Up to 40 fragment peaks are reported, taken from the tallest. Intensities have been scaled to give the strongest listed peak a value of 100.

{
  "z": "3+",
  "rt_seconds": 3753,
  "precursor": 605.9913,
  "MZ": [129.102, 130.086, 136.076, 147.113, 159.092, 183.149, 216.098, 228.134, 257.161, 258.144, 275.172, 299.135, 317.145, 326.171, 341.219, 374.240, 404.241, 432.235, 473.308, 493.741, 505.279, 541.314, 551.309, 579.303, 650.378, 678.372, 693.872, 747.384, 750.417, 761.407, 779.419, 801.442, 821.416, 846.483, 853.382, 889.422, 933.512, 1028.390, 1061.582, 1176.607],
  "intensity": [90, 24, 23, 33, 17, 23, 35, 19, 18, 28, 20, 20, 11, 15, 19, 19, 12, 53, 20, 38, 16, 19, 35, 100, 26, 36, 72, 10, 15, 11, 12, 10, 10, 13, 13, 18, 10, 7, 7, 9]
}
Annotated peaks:
129.102 → y(1)-18
130.086 → y(1)-17
147.113 → y(1)
216.098 → b(2)
299.135 → b(3)-18
317.145 → b(3)
326.171 → int PLD
693.872 → y(12)^2
750.417 → y(13)^2
846.483 → y(7)
933.512 → y(8)
1061.582 → y(9)
1176.607 → y(10)
Call: SQTLPLDQSPFRELGK (99%)
Chemical formula: C80H130N22O26; Mass error: -0.3 ppm; Intensity explained: 36%; Backbone bonds with an ion: 8 of 15; From protein: Breast cancer type 2 susceptibility protein homolog (Brca2, P97929); Residues: 85-100; Organism: Mus musculus; Residues the ladder does not order: S1-Q2, P5-L6, P10-G15

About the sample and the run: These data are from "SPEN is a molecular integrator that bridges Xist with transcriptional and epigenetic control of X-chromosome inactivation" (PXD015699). In terms of species, the sample is from Mus musculus. The proteins were cleaved with trypsin. The instrument in this experiment was Q Exactive HF-X; ions were fragmented by HCD.